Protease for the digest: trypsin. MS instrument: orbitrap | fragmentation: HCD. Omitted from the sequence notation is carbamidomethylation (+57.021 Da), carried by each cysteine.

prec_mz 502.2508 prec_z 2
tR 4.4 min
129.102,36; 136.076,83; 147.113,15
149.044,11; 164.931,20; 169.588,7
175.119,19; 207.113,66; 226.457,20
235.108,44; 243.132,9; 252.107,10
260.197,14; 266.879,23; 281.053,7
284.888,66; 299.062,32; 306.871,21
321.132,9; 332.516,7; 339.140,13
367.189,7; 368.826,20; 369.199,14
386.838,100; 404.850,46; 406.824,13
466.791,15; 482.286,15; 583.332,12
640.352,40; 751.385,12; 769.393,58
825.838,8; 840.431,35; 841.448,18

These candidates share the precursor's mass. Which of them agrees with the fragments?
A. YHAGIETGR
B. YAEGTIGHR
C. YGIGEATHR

Best fit: B

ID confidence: 0.99
Identified fragments:
  136.076 Y immonium
  175.119 y1
  207.113 a2
  235.108 b2
  369.199 y3
  482.286 y4
  583.332 y5
  640.352 y6
  751.385 y7-H2O
  769.393 y7
  840.431 y8